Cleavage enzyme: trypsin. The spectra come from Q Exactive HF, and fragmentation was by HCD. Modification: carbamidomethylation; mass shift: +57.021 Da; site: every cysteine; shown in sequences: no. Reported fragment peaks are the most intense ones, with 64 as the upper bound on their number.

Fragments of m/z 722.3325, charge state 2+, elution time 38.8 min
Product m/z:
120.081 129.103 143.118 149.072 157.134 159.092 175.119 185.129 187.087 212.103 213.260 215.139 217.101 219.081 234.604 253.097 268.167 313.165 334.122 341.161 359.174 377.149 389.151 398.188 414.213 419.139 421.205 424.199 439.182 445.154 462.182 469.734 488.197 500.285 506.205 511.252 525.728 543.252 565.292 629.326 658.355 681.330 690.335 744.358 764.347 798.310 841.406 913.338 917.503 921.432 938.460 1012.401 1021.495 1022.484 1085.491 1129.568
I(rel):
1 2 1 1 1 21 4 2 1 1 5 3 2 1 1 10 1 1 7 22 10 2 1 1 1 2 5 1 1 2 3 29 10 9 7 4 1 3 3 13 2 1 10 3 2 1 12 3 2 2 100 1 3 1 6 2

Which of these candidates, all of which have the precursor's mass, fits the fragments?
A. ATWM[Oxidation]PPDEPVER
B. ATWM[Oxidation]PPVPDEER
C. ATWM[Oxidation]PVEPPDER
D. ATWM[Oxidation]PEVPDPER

Option A. Matching b and y ions: 12 for A, 10 for B, 9 for C and 9 for D.

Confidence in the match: 0.99
Matched peaks:
159.092,imm W
175.119,y1
334.122,int(WM[Oxidation])
341.161,b3-18
359.174,b3
421.205,y7^2+
439.182,int(PPDE)
469.734,y8^2+
488.197,b4-18
500.285,y4
506.205,b4
511.252,y9-64^2+
543.252,y9^2+
629.326,y5
690.335,parent-64^2+
744.358,y6
841.406,y7
921.432,y8-17
938.460,y8
1021.495,y9-64
1085.491,y9